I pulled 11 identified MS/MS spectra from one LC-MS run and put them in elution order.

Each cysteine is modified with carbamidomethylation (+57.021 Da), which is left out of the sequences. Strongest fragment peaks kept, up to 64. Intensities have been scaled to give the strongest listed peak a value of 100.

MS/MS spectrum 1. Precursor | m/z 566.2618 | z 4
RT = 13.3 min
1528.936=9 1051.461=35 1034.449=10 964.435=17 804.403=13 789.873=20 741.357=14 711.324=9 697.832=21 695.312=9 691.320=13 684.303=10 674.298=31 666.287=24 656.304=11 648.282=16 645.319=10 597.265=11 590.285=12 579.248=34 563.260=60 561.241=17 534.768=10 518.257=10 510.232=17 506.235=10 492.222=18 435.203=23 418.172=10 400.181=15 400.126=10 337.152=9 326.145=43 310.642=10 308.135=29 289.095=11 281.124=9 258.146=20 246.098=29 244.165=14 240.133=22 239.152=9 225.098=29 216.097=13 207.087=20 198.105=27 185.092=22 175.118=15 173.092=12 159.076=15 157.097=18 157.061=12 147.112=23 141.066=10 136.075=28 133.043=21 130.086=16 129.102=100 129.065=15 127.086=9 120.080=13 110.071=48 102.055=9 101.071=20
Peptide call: HSTPSSSPSSQKSCLQGACQK (high, 99%)
Formula: C89H148N30O35S2
Precursor mass error: +0.7 ppm
Peak labels: Imm-Q = 101.071 | Imm-H = 110.071 | internal-GA = 129.065 | y1-H2O = 129.102 | y1-NH3 = 130.086 | Imm-C(cam) = 133.043 | y1 = 147.112 | internal-PS-CO = 157.097 | internal-PS = 185.092 | b2-H2O = 207.087 | internal-SQ = 216.097 | b2 = 225.098 | y2-NH3 = 258.146 | internal-CQ = 289.095 | b3-H2O = 308.135 | b3 = 326.145 | internal-PSSQ = 400.181 | y3-NH3 = 418.172 | y3 = 435.203 | b5-H2O = 492.222 | y4 = 506.235 | b5 = 510.232 | y5 = 563.260 | b6-H2O = 579.248 | y10(2+) = 590.285 | b6 = 597.265 | y11-H2O(2+) = 645.319 | a7 = 656.304 | b7-H2O = 666.287 | y6-NH3 = 674.298 | b7 = 684.303 | y6 = 691.320 | y12(2+) = 697.832 | y13(2+) = 741.357 | y14(2+) = 789.873 | y7 = 804.403 | y8 = 964.435 | y9-NH3 = 1034.449 | y9 = 1051.461

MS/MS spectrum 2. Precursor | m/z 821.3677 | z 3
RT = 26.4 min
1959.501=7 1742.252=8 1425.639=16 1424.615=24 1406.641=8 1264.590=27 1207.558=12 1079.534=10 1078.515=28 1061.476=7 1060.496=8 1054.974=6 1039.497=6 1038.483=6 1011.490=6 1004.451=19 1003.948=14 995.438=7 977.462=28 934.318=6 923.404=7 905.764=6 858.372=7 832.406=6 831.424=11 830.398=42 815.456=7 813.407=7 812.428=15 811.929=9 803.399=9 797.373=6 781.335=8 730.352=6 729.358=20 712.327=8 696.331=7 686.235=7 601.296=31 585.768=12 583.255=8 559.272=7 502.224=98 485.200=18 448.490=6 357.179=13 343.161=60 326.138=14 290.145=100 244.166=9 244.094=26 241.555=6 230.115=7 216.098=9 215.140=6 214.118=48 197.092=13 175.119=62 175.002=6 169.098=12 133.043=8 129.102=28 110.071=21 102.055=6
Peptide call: VNEIKDDSHCGETFTQVPDDR (high, 99%)
Formula: C101H156N30O40S
Precursor mass error: -0.1 ppm
Peak labels: Imm-E = 102.055 | Imm-H = 110.071 | Imm-C(cam) = 133.043 | y1 = 175.119 | b2-NH3 = 197.092 | b2 = 214.118 | internal-NE-CO = 216.098 | internal-TQ = 230.115 | internal-NE = 244.094 | y2 = 290.145 | b3-NH3 = 326.138 | b3 = 343.161 | internal-NEI = 357.179 | y4-NH3 = 485.200 | y4 = 502.224 | y5 = 601.296 | y6-NH3 = 712.327 | y6 = 729.358 | y13(2+) = 781.335 | b7-NH3 = 797.373 | y7 = 830.398 | b15-H2O(2+) = 858.372 | y8 = 977.462 | b9 = 1038.483 | y9-H2O = 1060.496 | y9-NH3 = 1061.476 | y9 = 1078.515 | y10 = 1207.558 | y11 = 1264.590 | y12 = 1424.615

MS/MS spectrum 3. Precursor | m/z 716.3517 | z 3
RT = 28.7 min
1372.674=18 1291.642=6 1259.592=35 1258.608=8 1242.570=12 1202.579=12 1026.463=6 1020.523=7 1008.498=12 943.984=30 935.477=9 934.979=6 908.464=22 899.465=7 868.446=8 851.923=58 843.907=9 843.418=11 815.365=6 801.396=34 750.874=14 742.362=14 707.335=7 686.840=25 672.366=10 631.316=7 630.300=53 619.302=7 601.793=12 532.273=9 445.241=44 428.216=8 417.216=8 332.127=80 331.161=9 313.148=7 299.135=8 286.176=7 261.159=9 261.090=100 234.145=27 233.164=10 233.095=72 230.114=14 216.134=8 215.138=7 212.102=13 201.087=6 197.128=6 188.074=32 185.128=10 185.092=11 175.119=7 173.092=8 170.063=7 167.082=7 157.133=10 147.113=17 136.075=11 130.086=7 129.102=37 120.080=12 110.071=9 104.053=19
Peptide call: MEALTTQLGPGREGSSSPNSK (high, 99%)
Formula: C87H147N27O34S
Precursor mass error: +0.4 ppm
Peak labels: Imm-M = 104.053 | y1-H2O = 129.102 | y1-NH3 = 130.086 | y1 = 147.113 | internal-AL-CO = 157.133 | internal-SP-H2O = 167.082 | internal-EA-CO = 173.092 | internal-SP = 185.092 | internal-AL = 185.128 | internal-LT-H2O = 197.128 | internal-EA = 201.087 | internal-PN = 212.102 | internal-LT = 215.138 | y2-H2O = 216.134 | internal-TQ = 230.114 | a2 = 233.095 | y2 = 234.145 | b2 = 261.090 | internal-ALT = 286.176 | internal-SPN = 299.135 | y3-NH3 = 331.161 | b3 = 332.127 | y4-NH3 = 428.216 | y4 = 445.241 | y5 = 532.273 | y12(2+) = 601.793 | y6 = 619.302 | y13(2+) = 630.300 | y14(2+) = 686.840 | y15-NH3(2+) = 742.362 | y15(2+) = 750.874 | y16(2+) = 801.396 | y17-NH3(2+) = 843.418 | y18-H2O(2+) = 899.465 | y18(2+) = 908.464 | y19-H2O(2+) = 934.979 | y19-NH3(2+) = 935.477 | y19(2+) = 943.984 | y20(2+) = 1008.498 | y12 = 1202.579 | y13-NH3 = 1242.570 | y13 = 1259.592 | y14 = 1372.674

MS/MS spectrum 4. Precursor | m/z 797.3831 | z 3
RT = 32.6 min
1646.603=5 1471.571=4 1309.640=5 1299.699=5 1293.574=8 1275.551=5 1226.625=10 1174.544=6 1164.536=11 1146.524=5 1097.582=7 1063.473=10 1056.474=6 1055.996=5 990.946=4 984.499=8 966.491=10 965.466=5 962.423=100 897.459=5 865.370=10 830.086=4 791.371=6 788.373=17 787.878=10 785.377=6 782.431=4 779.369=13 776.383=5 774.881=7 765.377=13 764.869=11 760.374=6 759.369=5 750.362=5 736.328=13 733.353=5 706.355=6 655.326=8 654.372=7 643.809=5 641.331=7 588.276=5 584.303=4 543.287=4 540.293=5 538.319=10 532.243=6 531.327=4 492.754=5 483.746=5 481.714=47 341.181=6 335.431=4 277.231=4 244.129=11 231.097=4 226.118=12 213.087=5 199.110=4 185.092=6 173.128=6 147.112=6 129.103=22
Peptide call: DKPTLVQDSLETTPESNCVEK (high, 99%)
Formula: C99H164N26O40S
Precursor mass error: -1.8 ppm
Peak labels: y1-H2O = 129.103 | y1 = 147.112 | internal-ET-H2O = 213.087 | b2-H2O = 226.118 | internal-ET = 231.097 | b2 = 244.129 | b3 = 341.181 | y8(2+) = 481.714 | b9-H2O(2+) = 483.746 | b9(2+) = 492.754 | y9(2+) = 532.243 | b10-H2O(2+) = 540.293 | b13-NH3(2+) = 706.355 | y6 = 736.328 | b7 = 782.431 | prec-H2O(3+) = 791.371 | y7 = 865.370 | b8 = 897.459 | y8 = 962.423 | b9-H2O = 966.491 | b9 = 984.499 | y9 = 1063.473 | b10 = 1097.582 | b11 = 1226.625 | y11-H2O = 1275.551

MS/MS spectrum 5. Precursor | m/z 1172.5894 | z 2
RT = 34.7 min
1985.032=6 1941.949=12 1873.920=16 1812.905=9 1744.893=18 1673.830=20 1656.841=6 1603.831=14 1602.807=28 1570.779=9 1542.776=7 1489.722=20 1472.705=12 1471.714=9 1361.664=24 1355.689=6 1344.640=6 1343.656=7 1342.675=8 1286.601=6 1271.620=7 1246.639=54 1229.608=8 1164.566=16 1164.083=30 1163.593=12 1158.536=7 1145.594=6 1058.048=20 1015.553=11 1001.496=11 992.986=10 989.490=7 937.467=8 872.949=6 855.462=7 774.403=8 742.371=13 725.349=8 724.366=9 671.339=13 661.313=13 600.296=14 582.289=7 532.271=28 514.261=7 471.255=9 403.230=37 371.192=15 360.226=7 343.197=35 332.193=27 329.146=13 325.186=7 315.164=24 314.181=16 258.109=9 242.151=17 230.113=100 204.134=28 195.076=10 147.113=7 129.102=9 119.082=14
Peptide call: TQLQEAALQDTRSQLEEAQGK (high, 99%)
Formula: C96H162N30O38
Precursor mass error: -1.0 ppm
Peak labels: y1-H2O = 129.102 | y1 = 147.113 | y2 = 204.134 | b2 = 230.113 | internal-QL = 242.151 | internal-QE = 258.109 | y3-H2O = 314.181 | y3-NH3 = 315.164 | b3-H2O = 325.186 | internal-QEA = 329.146 | y3 = 332.193 | b3 = 343.197 | internal-LQE = 371.192 | y4 = 403.230 | b4 = 471.255 | y5-H2O = 514.261 | y5 = 532.271 | b5-H2O = 582.289 | b5 = 600.296 | y6 = 661.313 | b6 = 671.339 | b7-H2O = 724.366 | b7-NH3 = 725.349 | b7 = 742.371 | y7 = 774.403 | b8 = 855.462 | y16(2+) = 872.949 | y17(2+) = 937.467 | y9 = 989.490 | y18-NH3(2+) = 992.986 | y18(2+) = 1001.496 | y10 = 1145.594 | prec-H2O(2+) = 1163.593 | prec-NH3(2+) = 1164.083 | y11-NH3 = 1229.608 | y11 = 1246.639 | y12-H2O = 1343.656 | y12-NH3 = 1344.640 | b12 = 1355.689 | y12 = 1361.664 | y13-H2O = 1471.714 | y13-NH3 = 1472.705 | y13 = 1489.722 | a14 = 1542.776 | b14 = 1570.779 | y14 = 1602.807 | y15 = 1673.830 | y16 = 1744.893 | b16 = 1812.905 | y17 = 1873.920 | b17 = 1941.949

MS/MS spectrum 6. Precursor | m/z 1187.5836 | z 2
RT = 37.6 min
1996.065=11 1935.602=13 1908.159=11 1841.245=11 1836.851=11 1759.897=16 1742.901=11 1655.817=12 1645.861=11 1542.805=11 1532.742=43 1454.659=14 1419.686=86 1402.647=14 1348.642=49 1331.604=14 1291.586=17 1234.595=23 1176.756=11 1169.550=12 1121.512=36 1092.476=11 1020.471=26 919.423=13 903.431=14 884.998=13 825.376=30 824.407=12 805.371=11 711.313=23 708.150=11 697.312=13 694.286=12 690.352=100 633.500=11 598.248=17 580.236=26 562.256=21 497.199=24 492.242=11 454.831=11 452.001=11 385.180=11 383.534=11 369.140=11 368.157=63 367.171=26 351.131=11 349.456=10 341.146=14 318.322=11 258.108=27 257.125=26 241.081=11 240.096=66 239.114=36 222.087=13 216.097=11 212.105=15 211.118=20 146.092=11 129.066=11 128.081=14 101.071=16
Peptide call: QQQETNLLANLTTNDARDNSK (high, 99%)
Formula: C95H160N32O39
Precursor mass error: +0.3 ppm
Peak labels: a1 = 101.071 | internal-TN = 216.097 | b2-H2O = 239.114 | b2-NH3 = 240.096 | b2 = 257.125 | internal-QE = 258.108 | b3-H2O = 367.171 | b3-NH3 = 368.157 | b3 = 385.180 | b4-NH3 = 497.199 | b5-NH3 = 598.248 | y6 = 690.352 | b6-H2O = 711.313 | y7 = 805.371 | b7-NH3 = 825.376 | y8 = 919.423 | y9 = 1020.471 | y10 = 1121.512 | y11 = 1234.595 | y12-NH3 = 1331.604 | y12 = 1348.642 | y13-NH3 = 1402.647 | y13 = 1419.686 | y14 = 1532.742 | y15 = 1645.861 | y16-NH3 = 1742.901 | y16 = 1759.897

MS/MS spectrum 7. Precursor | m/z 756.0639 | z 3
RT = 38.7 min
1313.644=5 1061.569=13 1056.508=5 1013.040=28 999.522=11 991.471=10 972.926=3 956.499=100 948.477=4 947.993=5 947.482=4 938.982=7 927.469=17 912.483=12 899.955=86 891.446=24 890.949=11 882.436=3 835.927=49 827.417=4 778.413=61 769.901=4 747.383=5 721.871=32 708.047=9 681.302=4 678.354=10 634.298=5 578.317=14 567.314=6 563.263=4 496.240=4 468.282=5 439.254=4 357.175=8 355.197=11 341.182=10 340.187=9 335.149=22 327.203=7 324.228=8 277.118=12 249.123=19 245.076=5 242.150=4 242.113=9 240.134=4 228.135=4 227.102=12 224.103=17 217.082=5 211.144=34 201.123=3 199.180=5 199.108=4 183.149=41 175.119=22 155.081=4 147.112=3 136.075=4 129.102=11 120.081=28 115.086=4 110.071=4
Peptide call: GSPLLQDISAERSPNGVQLER (high, 99%)
Formula: C95H160N30O34
Precursor mass error: -0.6 ppm
Peak labels: y1 = 175.119 | internal-PL-CO = 183.149 | internal-IS = 201.123 | internal-PL = 211.144 | b3-H2O = 224.103 | internal-VQ = 228.135 | b3 = 242.113 | internal-LQ = 242.150 | internal-PLL = 324.228 | a4 = 327.203 | b4 = 355.197 | internal-LQD = 357.175 | b5 = 468.282 | internal-PLLQD = 567.314 | y10(2+) = 578.317 | y12(2+) = 678.354 | y19(3+) = 708.047 | y13(2+) = 721.871 | y14-NH3(2+) = 769.901 | y14(2+) = 778.413 | y15-NH3(2+) = 827.417 | y15(2+) = 835.927 | y16-H2O(2+) = 890.949 | y16-NH3(2+) = 891.446 | y16(2+) = 899.955 | y8 = 912.483 | y17-NH3(2+) = 947.993 | y17(2+) = 956.499 | y9 = 999.522 | y18(2+) = 1013.040 | y19(2+) = 1061.569

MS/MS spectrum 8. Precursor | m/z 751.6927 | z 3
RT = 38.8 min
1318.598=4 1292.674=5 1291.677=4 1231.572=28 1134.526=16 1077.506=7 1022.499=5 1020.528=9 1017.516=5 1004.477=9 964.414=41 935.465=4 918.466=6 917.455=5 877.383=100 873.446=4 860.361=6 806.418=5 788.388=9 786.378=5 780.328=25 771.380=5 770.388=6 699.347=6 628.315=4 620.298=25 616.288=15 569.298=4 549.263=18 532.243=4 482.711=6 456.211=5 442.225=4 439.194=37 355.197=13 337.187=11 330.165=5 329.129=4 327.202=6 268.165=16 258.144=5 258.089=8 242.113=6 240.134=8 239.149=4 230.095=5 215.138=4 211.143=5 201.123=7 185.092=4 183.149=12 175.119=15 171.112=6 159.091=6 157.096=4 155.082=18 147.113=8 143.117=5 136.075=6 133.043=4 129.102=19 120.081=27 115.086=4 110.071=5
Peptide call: QKTDLMAFSPGLSPCAGSTER (high, 99%)
Formula: C94H153N27O33S2
Precursor mass error: -0.1 ppm
Peak labels: b2-H2O(2+) = 120.081 | Imm-C(cam) = 133.043 | internal-GL-CO = 143.117 | internal-PG = 155.082 | internal-SP-CO = 157.096 | internal-GL = 171.112 | y1 = 175.119 | internal-SP = 185.092 | internal-LS = 201.123 | internal-PC-CO = 230.095 | b2-H2O = 239.149 | b2-NH3 = 240.134 | internal-SPG = 242.113 | internal-PC = 258.089 | internal-GLS = 258.144 | internal-PGL = 268.165 | internal-PCA = 329.129 | internal-TDL = 330.165 | internal-SPGL = 355.197 | y8(2+) = 439.194 | b4-NH3 = 456.211 | y9(2+) = 482.711 | y5 = 549.263 | b5-NH3 = 569.298 | y12(2+) = 616.288 | y6 = 620.298 | b6-H2O = 699.347 | b7-H2O = 770.388 | y7 = 780.328 | b7 = 788.388 | y8-NH3 = 860.361 | y8 = 877.383 | b8-H2O = 917.455 | b8 = 935.465 | y9 = 964.414 | b9-H2O = 1004.477 | b9 = 1022.499 | y10 = 1077.506 | y11 = 1134.526 | y12 = 1231.572 | y13 = 1318.598

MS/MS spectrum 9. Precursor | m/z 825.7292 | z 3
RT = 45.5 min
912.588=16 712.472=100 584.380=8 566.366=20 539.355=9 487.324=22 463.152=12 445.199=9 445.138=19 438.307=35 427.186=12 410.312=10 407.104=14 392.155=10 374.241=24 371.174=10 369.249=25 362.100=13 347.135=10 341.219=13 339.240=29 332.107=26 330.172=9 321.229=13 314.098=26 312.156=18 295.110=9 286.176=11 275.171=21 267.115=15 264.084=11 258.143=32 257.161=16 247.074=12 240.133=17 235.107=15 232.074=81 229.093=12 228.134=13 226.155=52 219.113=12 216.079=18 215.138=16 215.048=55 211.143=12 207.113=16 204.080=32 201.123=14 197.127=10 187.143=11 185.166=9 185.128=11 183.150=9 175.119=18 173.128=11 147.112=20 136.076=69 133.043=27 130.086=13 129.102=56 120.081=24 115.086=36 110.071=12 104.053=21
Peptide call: ACMDDTIAYMNNYSIPKLVQK (fairly high, 90%)
Formula: C107H171N27O34S3
Precursor mass error: +0.6 ppm
Peak labels: Imm-M = 104.053 | y1-H2O = 129.102 | y1-NH3 = 130.086 | Imm-C(cam) = 133.043 | Imm-Y = 136.076 | y1 = 147.112 | a2 = 204.080 | b2 = 232.074 | y2-H2O = 257.161 | y2-NH3 = 258.143 | y2 = 275.171 | internal-TIA = 286.176 | internal-DDT-H2O = 314.098 | internal-DDT = 332.107 | internal-IPK = 339.240 | internal-LVQ = 341.219 | internal-MDD = 362.100 | y3 = 374.241 | internal-NNY = 392.155 | internal-CMD = 407.104 | internal-PKLV = 438.307 | internal-MDDT = 463.152 | y4 = 487.324 | internal-PKLVQ = 566.366 | y6 = 712.472 | y8 = 912.588

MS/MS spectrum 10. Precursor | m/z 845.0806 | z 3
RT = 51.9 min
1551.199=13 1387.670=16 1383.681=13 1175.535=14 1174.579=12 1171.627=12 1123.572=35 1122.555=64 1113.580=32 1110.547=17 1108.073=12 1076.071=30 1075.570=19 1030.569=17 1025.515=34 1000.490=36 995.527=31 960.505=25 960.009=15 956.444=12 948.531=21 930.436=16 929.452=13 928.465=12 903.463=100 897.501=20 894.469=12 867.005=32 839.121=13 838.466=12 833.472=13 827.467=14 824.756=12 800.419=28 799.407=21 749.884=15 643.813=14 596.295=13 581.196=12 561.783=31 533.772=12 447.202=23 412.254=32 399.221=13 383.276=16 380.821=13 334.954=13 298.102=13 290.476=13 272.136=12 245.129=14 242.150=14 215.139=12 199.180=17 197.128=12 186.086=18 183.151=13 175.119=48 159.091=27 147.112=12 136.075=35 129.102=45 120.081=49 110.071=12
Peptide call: ANENDAIPIRWMPPESIFYNR (fairly high, 90%)
Formula: C114H169N31O33S
Precursor mass error: -0.8 ppm
Peak labels: Imm-F = 120.081 | Imm-Y = 136.075 | Imm-W = 159.091 | y1 = 175.119 | b2 = 186.086 | y2-NH3 = 272.136 | b3-NH3 = 298.102 | y9(2+) = 561.783 | y6 = 799.407 | y14-H2O(2+) = 894.469 | y14(2+) = 903.463 | y7 = 928.465 | y15(2+) = 960.009 | y15(2+) M+1 = 960.505 | y16(2+) = 995.527 | y8 = 1025.515 | y9 = 1122.555 | y19(2+) = 1174.579

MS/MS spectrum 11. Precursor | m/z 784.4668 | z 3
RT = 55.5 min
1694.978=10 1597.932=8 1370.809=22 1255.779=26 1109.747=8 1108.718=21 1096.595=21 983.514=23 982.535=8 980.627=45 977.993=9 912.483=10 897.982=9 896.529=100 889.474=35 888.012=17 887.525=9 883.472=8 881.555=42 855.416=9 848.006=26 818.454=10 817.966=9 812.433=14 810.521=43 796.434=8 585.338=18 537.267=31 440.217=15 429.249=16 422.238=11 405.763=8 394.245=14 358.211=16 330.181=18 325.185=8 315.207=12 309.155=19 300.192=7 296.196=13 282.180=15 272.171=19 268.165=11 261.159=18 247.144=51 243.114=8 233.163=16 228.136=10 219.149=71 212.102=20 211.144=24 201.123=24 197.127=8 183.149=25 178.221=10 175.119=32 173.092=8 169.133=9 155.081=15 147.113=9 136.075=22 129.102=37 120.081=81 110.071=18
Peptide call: VFISLPPNLDFKVAPSILKPR (high, 99%)
Formula: C113H183N27O27
Precursor mass error: +0.4 ppm
Peak labels: Imm-F = 120.081 | y1 = 175.119 | internal-LP-CO = 183.149 | internal-IS = 201.123 | internal-LP = 211.144 | internal-PN = 212.102 | a2 = 219.149 | internal-NL = 228.136 | internal-FI-CO = 233.163 | b2 = 247.144 | internal-FI = 261.159 | internal-VAP = 268.165 | y2 = 272.171 | internal-PPN = 309.155 | internal-PNL = 325.185 | y7(2+) = 405.763 | internal-LPPN = 422.238 | b4-H2O = 429.249 | internal-PNLD = 440.217 | internal-PPNLD = 537.267 | y7 = 810.521 | y15(2+) = 848.006 | y8 = 881.555 | y16-H2O(2+) = 887.525 | y16-NH3(2+) = 888.012 | y16(2+) = 896.529 | y9 = 980.627 | b10 = 1096.595 | y10 = 1108.718 | y11 = 1255.779 | y12 = 1370.809 | y14 = 1597.932 | y15 = 1694.978

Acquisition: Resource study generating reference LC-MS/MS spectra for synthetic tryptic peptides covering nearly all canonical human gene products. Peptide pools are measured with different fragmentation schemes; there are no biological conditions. The sample: run type: standard. The fragmentation method was HCD. Source: synthetic peptides.